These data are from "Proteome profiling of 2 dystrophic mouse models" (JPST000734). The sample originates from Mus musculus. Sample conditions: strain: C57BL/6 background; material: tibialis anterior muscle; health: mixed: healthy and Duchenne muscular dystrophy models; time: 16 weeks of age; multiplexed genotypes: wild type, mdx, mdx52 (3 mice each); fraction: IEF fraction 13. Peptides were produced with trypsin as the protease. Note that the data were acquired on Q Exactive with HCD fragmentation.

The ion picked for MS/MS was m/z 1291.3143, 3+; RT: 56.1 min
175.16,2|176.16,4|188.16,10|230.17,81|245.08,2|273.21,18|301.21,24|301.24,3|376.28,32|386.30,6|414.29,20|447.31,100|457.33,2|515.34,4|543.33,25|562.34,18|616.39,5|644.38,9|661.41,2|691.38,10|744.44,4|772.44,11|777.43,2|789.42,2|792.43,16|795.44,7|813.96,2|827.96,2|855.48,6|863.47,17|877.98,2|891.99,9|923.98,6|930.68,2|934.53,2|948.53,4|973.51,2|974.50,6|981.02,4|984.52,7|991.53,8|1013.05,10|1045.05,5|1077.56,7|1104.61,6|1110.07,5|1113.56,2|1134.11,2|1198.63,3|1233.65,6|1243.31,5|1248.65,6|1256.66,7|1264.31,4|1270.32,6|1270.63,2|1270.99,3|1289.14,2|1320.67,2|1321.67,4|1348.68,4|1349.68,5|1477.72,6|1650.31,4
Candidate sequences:
  [TMT6plex]-ALETQM[Oxidation]EEM[Oxidation]K[TMT6plex]TQLEELEDELQATEDAK[TMT6plex], probability 99%
Modified residues: a TMT 6/10/11-plex tag on the N-terminus, oxidation on M6, oxidation on M9, a TMT 6/10/11-plex tag on K10 and a TMT 6/10/11-plex tag on K27
Mass error: -0.0 ppm
Intensity explained: 76%
Bond coverage: 16 of 26
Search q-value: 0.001
Taxon: Mus musculus
Order not shown by the fragments: M6-L16
Assigned peaks: 230.17 -> whole tag, 245.08 -> int(ED), 273.21 -> a1, 301.21 -> b1, 376.28 -> y1, 386.30 -> a2, 414.29 -> b2, 447.31 -> y2, 515.34 -> a3, 543.33 -> b3, 562.34 -> y3, 616.39 -> a4, 644.38 -> b4, 691.38 -> y4, 744.44 -> a5, 772.44 -> b5, 792.43 -> y5, 855.48 -> b6-64, 863.47 -> y6, 973.51 -> y7-18, 974.50 -> y7-17, 984.52 -> b7-64, 991.53 -> y7, 1104.61 -> y8, 1113.56 -> b8-64, 1233.65 -> y9, 1348.68 -> y10, 1349.68 -> y10 iso1, 1477.72 -> y11